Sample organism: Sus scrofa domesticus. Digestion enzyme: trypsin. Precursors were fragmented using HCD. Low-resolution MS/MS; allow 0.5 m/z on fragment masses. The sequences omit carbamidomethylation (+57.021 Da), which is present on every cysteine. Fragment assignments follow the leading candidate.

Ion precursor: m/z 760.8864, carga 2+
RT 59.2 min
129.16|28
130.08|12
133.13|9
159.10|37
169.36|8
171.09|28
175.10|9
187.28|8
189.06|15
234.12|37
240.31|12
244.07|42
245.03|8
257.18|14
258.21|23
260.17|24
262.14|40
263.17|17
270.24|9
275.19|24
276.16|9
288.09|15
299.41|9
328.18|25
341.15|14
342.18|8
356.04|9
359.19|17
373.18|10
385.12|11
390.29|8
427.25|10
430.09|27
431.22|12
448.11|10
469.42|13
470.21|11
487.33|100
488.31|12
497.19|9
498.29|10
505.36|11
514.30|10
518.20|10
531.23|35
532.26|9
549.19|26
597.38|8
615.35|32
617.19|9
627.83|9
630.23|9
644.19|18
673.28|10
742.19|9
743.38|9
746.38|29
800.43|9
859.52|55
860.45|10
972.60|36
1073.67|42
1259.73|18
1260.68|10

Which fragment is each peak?
275.19: y2 +QK, 390.29: y3 +D, 487.33: y4 +P, 615.35: y5 +K, 746.38: y6 +M, 859.52: y7 +L, 972.60: y8 +I, 1073.67: y9 +T, 1259.73: y10 +W, 262.14: b2 +CT, 448.11: b3 +W, 549.19: b4 +T, 129.16: y1-18, 257.18: y2-18, 258.21: y2-17, 373.18: y3-17, 597.38: y5-18, 244.07: b2-18, 531.23: b4-18, 133.13: a1, 234.12: a2, 159.10: W immonium, 488.31: y4 13C, 532.26: b4-18 13C, 860.45: y7 13C, 1260.68: y10 13C

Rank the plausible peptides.
CTWTILMKPDQK
Probability correct: 0.99
Other contenders: none in contention

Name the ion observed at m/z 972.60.
m/z 972.60, ion y8, the last 8 residues (ILMKPDQK), charge 1+.

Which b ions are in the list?
b2, b3 and b4.

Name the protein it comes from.
Major seminal plasma glycoprotein PSP-II (P35496), residues 51 to 62; it is shared, with other genes numbering 3.